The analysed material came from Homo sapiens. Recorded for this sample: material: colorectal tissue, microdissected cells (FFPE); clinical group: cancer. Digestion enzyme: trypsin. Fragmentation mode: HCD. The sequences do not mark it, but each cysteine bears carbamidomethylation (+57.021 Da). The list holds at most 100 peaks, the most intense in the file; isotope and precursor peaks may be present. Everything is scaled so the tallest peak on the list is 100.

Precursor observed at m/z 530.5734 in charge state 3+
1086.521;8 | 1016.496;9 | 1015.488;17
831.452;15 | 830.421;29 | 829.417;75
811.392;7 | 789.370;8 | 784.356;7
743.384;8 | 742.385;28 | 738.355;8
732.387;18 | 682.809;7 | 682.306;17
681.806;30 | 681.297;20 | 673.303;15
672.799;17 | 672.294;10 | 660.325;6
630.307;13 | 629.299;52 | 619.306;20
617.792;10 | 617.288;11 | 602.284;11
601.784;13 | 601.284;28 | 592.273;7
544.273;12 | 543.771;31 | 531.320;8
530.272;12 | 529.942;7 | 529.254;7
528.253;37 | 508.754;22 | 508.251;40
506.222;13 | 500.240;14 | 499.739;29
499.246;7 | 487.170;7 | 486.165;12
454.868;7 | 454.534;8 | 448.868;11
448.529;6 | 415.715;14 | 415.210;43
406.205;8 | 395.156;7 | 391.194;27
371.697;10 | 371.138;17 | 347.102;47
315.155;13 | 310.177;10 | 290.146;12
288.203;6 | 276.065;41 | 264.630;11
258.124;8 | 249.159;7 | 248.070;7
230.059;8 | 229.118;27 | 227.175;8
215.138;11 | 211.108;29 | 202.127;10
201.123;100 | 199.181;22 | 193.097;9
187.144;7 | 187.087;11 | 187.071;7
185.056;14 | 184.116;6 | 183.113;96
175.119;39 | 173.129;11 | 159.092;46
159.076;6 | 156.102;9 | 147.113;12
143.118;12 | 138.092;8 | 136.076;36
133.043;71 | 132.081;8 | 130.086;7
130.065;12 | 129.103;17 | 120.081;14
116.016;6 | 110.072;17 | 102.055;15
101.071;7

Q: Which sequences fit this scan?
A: EVCDAWSLTHSER
Confidence in the match: 99%

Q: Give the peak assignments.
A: 175.12 is y1; 391.19 is y3; 528.25 is y4; 264.63 is y4²⁺; 629.30 is y5; 315.16 is y5²⁺; 742.39 is y6; 371.70 is y6²⁺; 829.42 is y7; 415.21 is y7²⁺; 1015.49 is y8; 508.25 is y8²⁺; 543.77 is y9²⁺; 601.28 is y10²⁺; 681.30 is y11²⁺; 454.53 is y11³⁺; 229.12 is b2; 406.21 is y7-H2O²⁺; 499.25 is y8-H2O²⁺; 499.74 is y8-NH3²⁺; 592.27 is y10-H2O²⁺; 672.29 is y11-H2O²⁺; 211.11 is b2-H2O; 371.14 is b3-H2O; 486.17 is b4-H2O; 102.06 is a1; 201.12 is a2; 159.08 is internal DA-CO; 187.07 is internal DA; 187.14 is internal LT-CO; 215.14 is internal LT; 248.07 is internal CD-CO; 258.12 is internal AW; 276.07 is internal CD; 347.10 is internal CDA; 110.07 is imm(H); 133.04 is imm(C(cam)); 159.09 is imm(W); 202.13 is a2 M+1; 415.72 is y7²⁺ M+1; 454.87 is y11³⁺ M+1; 487.17 is b4-H2O M+1; 500.24 is y8-NH3²⁺ M+1; 508.75 is y8²⁺ M+1; 529.25 is y4 M+1; 544.27 is y9²⁺ M+1; 601.78 is y10²⁺ M+1; 602.28 is y10²⁺ M+2; 630.31 is y5 M+1; 743.38 is y6 M+1; 830.42 is y7 M+1; 1016.50 is y8 M+1